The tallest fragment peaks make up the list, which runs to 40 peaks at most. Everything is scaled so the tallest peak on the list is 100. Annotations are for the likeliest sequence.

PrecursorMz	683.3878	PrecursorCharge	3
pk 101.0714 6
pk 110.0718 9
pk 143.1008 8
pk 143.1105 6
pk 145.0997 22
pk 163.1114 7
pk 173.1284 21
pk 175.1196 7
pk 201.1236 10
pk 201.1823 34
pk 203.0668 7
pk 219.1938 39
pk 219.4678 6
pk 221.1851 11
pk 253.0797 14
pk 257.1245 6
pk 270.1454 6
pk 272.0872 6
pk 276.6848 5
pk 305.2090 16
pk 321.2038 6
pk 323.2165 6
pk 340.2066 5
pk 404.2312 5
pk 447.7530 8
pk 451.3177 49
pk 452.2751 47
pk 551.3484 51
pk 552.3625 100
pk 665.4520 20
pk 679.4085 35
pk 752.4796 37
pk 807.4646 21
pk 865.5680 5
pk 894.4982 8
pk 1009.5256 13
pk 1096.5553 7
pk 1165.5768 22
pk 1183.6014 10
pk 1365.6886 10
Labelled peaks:
mz,ion
552.36,y2
551.35,b2
451.32,y1
452.28,b1
752.48,y4
679.41,b3
1165.58,b8-H2O
807.46,b4
173.13,int. SL-CO
665.45,y3
1009.53,b6
1365.69,b10-H2O
1183.60,b8
201.12,int. SL
894.50,b5
1096.56,b7
203.07,int. SD
257.12,int. QQ
101.07,imm Q
865.57,y5
276.68,y2(2+)
Best match: (+304.21)-FVQQSDSSLSITK(+304.21) (confidence 99%)
Error: +0.2 ppm | Matched intensity: 69% | Organism: Penaeus vannamei | Measured neutral mass: 2047.142 Da | Stretches of unproven order: none

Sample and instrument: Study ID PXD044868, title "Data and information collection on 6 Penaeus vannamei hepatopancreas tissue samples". The material is from Penaeus vannamei. The digestion used trypsin. Analysis was carried out on Q Exactive HF.